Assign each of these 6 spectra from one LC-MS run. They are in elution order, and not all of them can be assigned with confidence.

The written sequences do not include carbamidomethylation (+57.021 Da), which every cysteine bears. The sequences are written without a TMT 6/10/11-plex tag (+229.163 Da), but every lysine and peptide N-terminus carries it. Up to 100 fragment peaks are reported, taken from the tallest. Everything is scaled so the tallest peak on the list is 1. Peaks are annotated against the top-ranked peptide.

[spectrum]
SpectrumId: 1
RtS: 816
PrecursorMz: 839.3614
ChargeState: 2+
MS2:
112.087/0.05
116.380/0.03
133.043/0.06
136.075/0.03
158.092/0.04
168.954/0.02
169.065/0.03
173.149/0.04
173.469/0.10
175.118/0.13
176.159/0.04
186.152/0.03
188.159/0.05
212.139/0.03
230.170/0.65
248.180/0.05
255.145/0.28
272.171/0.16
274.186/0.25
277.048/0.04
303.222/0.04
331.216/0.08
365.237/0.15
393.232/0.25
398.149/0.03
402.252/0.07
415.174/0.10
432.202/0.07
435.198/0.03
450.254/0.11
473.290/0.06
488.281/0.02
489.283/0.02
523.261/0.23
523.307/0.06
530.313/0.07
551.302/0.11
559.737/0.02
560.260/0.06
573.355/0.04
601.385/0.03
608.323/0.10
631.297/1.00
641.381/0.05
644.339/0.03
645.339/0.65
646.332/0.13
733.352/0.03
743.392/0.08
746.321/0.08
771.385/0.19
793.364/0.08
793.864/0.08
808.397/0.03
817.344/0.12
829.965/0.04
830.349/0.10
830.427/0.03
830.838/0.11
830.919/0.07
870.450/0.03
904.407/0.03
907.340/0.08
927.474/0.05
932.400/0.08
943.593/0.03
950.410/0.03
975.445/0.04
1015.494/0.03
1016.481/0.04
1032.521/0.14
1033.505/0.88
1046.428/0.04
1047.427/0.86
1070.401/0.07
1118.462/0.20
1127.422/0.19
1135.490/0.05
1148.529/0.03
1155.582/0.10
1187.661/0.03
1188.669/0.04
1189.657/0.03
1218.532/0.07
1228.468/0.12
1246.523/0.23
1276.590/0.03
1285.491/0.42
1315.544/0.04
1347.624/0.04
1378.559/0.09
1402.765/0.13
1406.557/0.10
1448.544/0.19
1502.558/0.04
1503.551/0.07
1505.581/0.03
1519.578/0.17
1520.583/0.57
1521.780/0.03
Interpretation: not identified

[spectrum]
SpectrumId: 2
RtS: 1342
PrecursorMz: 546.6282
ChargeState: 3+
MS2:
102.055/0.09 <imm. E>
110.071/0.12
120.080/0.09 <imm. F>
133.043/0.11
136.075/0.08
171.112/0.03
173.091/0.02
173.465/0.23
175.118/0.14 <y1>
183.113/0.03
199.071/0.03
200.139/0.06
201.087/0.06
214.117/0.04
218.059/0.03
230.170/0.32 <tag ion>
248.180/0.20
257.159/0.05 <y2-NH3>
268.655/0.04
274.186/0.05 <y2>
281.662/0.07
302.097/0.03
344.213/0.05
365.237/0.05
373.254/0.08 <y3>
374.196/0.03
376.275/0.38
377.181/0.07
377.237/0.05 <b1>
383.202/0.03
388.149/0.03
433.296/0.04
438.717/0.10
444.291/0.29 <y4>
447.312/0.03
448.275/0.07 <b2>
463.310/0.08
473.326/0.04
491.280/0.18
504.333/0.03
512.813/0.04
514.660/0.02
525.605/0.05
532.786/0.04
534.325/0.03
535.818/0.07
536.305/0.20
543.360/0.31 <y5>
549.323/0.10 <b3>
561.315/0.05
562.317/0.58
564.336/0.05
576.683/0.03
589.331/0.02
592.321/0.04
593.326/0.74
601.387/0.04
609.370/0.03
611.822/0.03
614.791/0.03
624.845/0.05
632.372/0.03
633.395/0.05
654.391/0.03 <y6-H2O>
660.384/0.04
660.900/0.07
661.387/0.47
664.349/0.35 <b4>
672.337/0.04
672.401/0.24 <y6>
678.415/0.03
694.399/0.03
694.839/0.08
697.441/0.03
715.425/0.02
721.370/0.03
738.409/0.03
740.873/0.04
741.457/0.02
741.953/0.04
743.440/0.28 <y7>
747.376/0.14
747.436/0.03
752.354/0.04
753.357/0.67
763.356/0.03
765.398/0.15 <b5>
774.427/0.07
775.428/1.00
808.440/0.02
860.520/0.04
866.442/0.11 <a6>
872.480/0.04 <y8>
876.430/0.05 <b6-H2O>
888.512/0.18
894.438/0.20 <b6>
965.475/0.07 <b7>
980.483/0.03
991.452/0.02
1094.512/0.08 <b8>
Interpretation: FATDTEAEVAVVR as its M+1 isotope
Posterior probability: 0.99

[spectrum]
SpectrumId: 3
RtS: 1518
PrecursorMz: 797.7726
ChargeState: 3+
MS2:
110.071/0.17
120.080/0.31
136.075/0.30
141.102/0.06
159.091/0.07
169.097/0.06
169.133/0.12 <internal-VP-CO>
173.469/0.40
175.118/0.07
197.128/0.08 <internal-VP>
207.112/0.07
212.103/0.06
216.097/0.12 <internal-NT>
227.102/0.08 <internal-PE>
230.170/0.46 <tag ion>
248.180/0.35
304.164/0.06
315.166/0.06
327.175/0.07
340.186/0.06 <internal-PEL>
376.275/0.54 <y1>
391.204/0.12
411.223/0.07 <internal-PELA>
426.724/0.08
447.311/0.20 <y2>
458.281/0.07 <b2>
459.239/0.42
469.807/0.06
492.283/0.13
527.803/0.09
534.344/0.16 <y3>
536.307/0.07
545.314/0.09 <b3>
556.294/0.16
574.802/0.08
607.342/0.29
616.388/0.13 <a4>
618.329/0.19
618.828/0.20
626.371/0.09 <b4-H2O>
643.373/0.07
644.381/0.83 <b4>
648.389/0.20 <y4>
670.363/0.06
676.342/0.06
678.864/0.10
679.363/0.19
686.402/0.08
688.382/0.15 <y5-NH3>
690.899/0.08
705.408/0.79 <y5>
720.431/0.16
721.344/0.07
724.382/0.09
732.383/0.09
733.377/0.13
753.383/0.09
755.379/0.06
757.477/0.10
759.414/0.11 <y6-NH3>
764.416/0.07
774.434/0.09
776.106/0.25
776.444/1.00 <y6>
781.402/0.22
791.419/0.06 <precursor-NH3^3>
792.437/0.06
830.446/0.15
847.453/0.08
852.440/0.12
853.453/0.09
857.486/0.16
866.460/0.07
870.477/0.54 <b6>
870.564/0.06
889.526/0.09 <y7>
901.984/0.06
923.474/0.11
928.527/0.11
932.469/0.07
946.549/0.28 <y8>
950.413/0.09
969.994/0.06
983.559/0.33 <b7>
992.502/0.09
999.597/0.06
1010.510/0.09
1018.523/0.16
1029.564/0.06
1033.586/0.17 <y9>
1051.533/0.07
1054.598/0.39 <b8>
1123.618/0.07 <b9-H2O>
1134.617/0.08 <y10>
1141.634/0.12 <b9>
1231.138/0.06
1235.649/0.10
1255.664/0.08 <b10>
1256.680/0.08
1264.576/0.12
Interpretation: LDSVPELASNTSGLAGNSAK as its M+2 isotope
Posterior probability: 0.99

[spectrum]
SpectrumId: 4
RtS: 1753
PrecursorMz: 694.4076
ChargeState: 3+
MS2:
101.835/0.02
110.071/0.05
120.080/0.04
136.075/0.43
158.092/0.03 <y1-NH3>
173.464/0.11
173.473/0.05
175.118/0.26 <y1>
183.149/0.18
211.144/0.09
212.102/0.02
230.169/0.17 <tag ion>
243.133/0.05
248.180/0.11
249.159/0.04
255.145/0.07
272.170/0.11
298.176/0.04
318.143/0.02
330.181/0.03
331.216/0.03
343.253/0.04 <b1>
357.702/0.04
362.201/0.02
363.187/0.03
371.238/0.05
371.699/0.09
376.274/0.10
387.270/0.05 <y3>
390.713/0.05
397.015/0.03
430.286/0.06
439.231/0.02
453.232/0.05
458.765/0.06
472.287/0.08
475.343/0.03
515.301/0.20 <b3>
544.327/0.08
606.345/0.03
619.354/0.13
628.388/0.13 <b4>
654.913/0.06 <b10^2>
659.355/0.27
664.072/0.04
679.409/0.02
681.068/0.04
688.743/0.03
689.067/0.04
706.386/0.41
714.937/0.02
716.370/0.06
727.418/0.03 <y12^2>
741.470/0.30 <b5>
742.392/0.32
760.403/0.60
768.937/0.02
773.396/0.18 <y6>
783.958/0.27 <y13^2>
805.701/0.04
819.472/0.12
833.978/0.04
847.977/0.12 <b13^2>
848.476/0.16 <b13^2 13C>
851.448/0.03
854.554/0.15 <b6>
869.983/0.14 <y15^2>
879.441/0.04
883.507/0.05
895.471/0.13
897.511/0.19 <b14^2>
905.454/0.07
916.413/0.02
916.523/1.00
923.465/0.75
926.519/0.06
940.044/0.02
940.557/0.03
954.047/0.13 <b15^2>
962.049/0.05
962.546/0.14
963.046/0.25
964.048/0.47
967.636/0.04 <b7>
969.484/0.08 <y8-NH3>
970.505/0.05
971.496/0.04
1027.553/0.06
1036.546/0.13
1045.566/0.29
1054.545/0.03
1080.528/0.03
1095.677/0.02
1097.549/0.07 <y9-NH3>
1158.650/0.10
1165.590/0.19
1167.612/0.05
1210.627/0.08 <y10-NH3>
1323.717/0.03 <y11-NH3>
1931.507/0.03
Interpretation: LGDILILQGRPCQ[+0.9840]VIR
Posterior probability: 0.98

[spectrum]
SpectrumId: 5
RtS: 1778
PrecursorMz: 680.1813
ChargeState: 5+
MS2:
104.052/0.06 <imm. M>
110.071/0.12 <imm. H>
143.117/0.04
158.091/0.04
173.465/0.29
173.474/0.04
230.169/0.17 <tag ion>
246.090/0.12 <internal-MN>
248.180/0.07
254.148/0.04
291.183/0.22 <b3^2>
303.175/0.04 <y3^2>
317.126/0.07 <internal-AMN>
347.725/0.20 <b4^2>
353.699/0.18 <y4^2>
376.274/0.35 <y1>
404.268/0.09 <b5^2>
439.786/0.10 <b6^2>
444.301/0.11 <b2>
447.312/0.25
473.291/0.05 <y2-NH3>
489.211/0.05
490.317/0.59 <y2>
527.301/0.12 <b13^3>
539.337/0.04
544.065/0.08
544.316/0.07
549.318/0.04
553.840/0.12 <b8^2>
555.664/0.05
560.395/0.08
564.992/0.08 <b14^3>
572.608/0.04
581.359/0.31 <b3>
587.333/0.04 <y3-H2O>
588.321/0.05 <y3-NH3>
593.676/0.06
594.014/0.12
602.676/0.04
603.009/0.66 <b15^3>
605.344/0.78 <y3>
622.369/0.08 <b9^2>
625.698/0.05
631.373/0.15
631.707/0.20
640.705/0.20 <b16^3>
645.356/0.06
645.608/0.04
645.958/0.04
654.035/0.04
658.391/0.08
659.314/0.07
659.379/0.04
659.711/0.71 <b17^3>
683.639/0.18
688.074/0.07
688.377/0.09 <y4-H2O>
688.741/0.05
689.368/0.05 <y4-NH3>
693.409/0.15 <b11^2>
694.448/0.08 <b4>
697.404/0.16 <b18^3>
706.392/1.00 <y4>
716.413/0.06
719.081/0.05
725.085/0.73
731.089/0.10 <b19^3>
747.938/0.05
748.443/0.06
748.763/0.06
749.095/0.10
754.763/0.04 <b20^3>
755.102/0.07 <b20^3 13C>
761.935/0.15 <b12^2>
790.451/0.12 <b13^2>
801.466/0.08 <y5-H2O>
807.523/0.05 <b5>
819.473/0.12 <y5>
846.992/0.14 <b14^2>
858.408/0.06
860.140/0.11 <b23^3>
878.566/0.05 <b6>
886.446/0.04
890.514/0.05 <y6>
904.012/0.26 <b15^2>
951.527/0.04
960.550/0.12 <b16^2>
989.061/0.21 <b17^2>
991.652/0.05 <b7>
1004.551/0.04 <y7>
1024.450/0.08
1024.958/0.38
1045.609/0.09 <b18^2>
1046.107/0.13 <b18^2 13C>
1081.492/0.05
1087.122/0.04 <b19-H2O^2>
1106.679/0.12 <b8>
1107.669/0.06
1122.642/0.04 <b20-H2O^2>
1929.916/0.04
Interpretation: TIHILAIDHAAHGLNIGLTAMNALTN[+0.9840]NK
Posterior probability: 0.98

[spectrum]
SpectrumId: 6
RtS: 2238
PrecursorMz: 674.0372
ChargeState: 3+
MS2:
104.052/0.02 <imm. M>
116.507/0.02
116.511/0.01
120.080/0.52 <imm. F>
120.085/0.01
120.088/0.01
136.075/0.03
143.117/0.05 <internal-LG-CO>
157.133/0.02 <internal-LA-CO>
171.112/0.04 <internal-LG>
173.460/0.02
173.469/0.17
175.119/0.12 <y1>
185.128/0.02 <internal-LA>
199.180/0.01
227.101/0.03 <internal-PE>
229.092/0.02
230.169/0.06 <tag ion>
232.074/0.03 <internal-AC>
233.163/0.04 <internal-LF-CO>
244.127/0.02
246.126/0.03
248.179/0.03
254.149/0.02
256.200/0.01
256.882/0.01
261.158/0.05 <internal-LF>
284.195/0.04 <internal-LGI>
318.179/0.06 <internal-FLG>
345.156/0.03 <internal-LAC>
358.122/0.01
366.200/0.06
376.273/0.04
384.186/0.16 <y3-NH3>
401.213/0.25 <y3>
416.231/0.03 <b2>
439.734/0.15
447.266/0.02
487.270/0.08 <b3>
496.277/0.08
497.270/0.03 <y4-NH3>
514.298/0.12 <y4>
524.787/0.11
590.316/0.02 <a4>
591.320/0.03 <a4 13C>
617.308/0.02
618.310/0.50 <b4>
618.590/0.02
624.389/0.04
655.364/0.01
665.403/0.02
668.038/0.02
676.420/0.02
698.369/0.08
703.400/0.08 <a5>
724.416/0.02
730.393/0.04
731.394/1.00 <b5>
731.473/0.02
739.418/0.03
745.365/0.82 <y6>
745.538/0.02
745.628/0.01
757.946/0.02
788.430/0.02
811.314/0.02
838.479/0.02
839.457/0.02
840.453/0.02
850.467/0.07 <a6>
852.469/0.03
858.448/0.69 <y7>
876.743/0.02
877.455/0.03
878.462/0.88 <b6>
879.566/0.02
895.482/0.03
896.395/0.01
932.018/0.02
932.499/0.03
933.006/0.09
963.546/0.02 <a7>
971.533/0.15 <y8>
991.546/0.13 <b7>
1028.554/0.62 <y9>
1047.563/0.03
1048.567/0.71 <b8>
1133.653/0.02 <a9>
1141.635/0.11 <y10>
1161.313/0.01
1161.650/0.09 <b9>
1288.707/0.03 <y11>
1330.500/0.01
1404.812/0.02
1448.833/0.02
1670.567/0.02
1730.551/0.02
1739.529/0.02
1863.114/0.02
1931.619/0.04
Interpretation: GEAMLFLGILACLPER as its M+1 isotope
Posterior probability: 0.99

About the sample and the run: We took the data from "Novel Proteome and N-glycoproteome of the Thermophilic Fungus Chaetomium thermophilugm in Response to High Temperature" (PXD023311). This sample is of Thermochaetoides thermophila origin. Mycelium ground in liquid nitrogen, phenol extraction, trypsin digestion, TMT-10plex labelling, high-pH reversed-phase fractionation; HILIC glycopeptide enrichment with PNGase F deglycosylation; nanoLC-MS/MS data-dependent acquisition on Orbitrap. Experimental condition: strain: CGMCC 3.17990; material: mycelium; medium: CCM medium; time: 3 days growth; temperature: 30, 50 and 55 °C mixed in one TMT set; fraction: 6. enzyme=trypsin. How were the spectra acquired? On Q Exactive Plus, using HCD.